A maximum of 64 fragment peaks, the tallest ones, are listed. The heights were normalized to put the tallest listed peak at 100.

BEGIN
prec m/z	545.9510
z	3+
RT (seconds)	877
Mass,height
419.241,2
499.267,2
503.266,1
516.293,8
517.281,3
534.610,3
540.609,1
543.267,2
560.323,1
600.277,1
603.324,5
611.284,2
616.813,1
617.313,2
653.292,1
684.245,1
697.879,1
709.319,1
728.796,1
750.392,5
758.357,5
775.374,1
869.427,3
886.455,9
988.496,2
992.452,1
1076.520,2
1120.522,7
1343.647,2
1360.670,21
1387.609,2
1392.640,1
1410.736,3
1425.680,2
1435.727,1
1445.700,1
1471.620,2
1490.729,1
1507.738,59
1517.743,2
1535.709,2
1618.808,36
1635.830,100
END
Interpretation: KFQRPNDFSPPFR
Est. probability: 99%
Other contenders: -
Modified residues: none
Calculated mass: 1634.8318 Da
Precursor error: -0.4 ppm
Matched intensity: 72%
From protein: Glutamate receptor ionotropic, NMDA 2B (Grin2b, Q01097)
Protein's organism: Mus musculus
Measured neutral mass: 1634.831 Da
Peaks accounted for:
y3	419.241
y4-NH3	499.267
y4	516.293
b4	560.323
y5	603.324
y10++	616.813
y6	750.392
b7-NH3	869.427
b7	886.455
y9	1076.520
y11-NH3	1343.647
y11	1360.670
y12-NH3	1490.729
y12	1507.738
p	1635.830

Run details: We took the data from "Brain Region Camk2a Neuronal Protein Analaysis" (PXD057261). Sample origin: Mus musculus. Experimental condition: extract: BONCAT-labelled protein enrichment (DBCO beads). The digesting enzyme was trypsin. Instrument for these spectra: timsTOF Pro.